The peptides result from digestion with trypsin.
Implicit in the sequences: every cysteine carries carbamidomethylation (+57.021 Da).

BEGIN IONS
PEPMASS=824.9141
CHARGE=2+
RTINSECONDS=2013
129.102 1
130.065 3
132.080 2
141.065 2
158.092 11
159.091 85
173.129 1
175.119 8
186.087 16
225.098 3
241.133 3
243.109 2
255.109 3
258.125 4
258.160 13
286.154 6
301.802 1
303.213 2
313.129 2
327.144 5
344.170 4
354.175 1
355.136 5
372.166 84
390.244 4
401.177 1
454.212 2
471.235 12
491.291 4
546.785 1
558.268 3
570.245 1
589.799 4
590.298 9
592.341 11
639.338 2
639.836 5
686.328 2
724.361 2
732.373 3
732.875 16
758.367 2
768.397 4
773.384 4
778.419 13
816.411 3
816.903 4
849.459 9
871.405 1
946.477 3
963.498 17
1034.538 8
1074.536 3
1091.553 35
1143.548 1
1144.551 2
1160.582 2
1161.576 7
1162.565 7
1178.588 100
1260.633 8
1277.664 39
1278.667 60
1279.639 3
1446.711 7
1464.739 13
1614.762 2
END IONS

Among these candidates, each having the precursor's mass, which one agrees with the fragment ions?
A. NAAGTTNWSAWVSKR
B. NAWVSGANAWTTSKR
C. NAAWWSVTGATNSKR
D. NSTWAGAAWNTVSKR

It's B: NAWVSGANAWTTSKR. The b and y ion matches total 5 for A, 21 for B, 5 for C and 3 for D.

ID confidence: 99%
Identified fragments:
| m/z | ion |
|---|---|
| 158.092 | a2+ |
| 159.091 | immonium W |
| 175.119 | y1+ |
| 186.087 | b2+ |
| 243.109 | int. GAN |
| 258.125 | int. AW |
| 258.160 | int. WV-CO |
| 286.154 | int. WV |
| 303.213 | y2+ |
| 344.170 | a3+ |
| 355.136 | b3-NH3+ |
| 372.166 | b3+ |
| 390.244 | y3+ |
| 454.212 | b4-NH3+ |
| 471.235 | b4+ |
| 491.291 | y4+ |
| 558.268 | b5+ |
| 589.799 | y11++ |
| 592.341 | y5+ |
| 639.338 | y12++ |
| 686.328 | b7+ |
| 732.373 | y13++ |
| 778.419 | y6+ |
| 849.459 | y7+ |
| 871.405 | b9+ |
| 946.477 | y8-NH3+ |
| 963.498 | y8+ |
| 1034.538 | y9+ |
| 1074.536 | y10-NH3+ |
| 1091.553 | y10+ |
| 1160.582 | y11-H2O+ |
| 1178.588 | y11+ |
| 1260.633 | y12-NH3+ |
| 1277.664 | y12+ |
| 1278.667 | y12+ 13C |
| 1446.711 | y13-NH3+ |